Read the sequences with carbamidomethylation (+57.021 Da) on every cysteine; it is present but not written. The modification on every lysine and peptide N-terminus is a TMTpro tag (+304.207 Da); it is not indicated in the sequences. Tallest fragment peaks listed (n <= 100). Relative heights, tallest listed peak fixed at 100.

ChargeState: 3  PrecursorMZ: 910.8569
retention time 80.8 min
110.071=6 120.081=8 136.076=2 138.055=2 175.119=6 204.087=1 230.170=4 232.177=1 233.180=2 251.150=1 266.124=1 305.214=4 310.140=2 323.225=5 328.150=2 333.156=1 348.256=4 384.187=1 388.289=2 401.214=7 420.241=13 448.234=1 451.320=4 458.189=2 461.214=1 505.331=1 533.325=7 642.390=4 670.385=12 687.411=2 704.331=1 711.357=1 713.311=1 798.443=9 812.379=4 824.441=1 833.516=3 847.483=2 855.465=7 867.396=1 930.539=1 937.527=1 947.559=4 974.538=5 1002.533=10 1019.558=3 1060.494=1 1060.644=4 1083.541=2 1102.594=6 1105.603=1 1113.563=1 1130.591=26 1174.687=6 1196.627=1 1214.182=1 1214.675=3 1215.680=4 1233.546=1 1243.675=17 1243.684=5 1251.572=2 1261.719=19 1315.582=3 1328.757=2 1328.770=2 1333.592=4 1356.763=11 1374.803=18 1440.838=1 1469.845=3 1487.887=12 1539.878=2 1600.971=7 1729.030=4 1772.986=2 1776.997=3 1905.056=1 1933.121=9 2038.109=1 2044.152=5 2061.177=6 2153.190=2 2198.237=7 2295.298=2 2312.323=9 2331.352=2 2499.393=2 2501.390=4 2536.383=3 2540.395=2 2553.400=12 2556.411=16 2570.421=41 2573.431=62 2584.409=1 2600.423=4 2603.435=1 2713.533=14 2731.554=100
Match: DLHQGFQLLLSNLNKPER (near certain, 99%)
Mass error: +0.5 ppm | Bonds covered: 16 of 17 | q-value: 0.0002
Ions assigned:
175.12 → y1
401.21 → y3
833.52 → y4
947.56 → y5
1060.64 → y6
1174.69 → y7
1261.72 → y8
1374.80 → y9
1487.89 → y10
1600.97 → y11
1729.03 → y12
1933.12 → y14
2061.18 → y15
2198.24 → y16
420.24 → b1
533.33 → b2
670.39 → b3
798.44 → b4
855.47 → b5
1002.53 → b6
1130.59 → b7
1243.68 → b8
1356.76 → b9
1469.85 → b10
384.19 → y3-17
930.54 → y5-17
2044.15 → y15-17
1113.56 → b7-17
2312.32 → b15-18
505.33 → a2
642.39 → a3
974.54 → a6
1102.59 → a7
1215.68 → a8
1328.77 → a9
251.15 → internal LH
266.12 → internal HQ
333.16 → internal QGF
461.21 → internal QGFQ
110.07 → imm(H)
120.08 → imm(F)
305.21 → intact tag

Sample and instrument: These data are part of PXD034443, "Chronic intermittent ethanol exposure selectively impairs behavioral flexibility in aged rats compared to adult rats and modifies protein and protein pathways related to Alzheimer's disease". Sample species: Rattus norvegicus. Experimental condition: material: hippocampus; time: aged (70 weeks old at start); tmt mix: ethanol gavage and water gavage rats; fraction: 23. Proteins were cut into peptides with trypsin. Instrument: Q Exactive HF.